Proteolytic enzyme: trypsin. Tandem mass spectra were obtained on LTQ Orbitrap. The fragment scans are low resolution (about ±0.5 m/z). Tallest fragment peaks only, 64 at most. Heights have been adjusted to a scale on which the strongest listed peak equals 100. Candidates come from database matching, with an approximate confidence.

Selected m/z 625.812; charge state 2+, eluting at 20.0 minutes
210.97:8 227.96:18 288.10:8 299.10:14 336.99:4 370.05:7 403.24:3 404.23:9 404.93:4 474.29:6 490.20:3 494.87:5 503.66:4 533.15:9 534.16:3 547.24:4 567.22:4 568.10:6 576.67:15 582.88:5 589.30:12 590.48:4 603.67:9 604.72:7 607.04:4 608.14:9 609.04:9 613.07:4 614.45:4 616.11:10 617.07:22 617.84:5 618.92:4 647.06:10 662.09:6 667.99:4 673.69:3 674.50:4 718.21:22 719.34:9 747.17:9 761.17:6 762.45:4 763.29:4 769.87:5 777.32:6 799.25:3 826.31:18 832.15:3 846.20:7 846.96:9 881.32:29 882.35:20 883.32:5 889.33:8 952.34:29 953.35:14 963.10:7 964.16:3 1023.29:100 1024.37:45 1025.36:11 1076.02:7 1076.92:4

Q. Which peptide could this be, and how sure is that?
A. VQAAYEDWLR
Reliability: 99%

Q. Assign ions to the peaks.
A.
1023.29 → y(8)
1024.37 → y(8) isotope
881.32 → y(6)
952.34 → y(7)
718.21 → y(5)
882.35 → y(6) isotope
227.96 → b(2)
576.67 → y(9)^2
299.10 → b(3)
953.35 → y(7) isotope
589.30 → y(4)
719.34 → y(5) isotope
533.15 → b(5)
288.10 → y(2)
210.97 → b(2)-NH3
370.05 → b(4)
474.29 → y(3)
777.32 → b(7)
662.09 → b(6)
590.48 → y(4) isotope
534.16 → b(5) isotope

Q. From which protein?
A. Chaperone SurA (surA, A0A7X2HL35, Ralstonia pickettii), residues 475 to 484.

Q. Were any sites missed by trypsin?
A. It has none.

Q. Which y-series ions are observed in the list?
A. y2, y3, y4, y5, y6, y7, y8 and y9.